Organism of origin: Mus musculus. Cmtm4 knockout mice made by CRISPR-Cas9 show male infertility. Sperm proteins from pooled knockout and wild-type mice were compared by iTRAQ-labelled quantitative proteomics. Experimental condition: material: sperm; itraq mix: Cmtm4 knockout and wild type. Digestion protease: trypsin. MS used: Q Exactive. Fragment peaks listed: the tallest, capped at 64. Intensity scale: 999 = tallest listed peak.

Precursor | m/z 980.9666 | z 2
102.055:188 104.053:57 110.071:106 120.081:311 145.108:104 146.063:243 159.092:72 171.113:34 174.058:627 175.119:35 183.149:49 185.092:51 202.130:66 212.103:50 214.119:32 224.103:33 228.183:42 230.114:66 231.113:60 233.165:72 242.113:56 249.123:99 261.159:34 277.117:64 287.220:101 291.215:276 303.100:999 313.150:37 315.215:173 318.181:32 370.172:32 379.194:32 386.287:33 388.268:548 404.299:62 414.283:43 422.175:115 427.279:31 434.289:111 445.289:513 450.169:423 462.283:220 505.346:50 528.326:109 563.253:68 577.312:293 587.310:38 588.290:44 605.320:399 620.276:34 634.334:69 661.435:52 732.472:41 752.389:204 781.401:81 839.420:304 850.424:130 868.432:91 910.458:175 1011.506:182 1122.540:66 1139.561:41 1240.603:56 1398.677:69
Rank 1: [Acetyl]-MEFLGTTQTASFC[Carbamidomethyl]GPK[iTRAQ4plex] [99%]
Elemental formula: C83[13C]3H133N20[15N]O27S2
Calculated monoisotopic mass: 1959.9192 Da
Mass error: -0.3 ppm
Source protein: Tektin-5 (Tekt5, G5E8A8)
Residues: 1-16
Organism: Mus musculus
Residues whose order the peaks leave open: none
Ion assignments:
E immonium	102.06
M immonium	104.05
F immonium	120.08
intact tag	145.11
a1	146.06
int(LG)	171.11
b1	174.06
int(TQ-H2O)	212.10
int(TQ)	230.11
int(FL-CO)	233.17
int(EF-CO)	249.12
int(FL)	261.16
int(EF)	277.12
y1	291.22
b2	303.10
int(FLG)	318.18
y2	388.27
a3	422.18
y3-H2O	427.28
y3	445.29
b3	450.17
b4	563.25
y4-H2O	587.31
y4-NH3	588.29
y4	605.32
b5	620.28
y5	752.39
y6	839.42
y7	910.46
y8	1011.51
y9-NH3	1122.54
y9	1139.56
y10	1240.60
y12	1398.68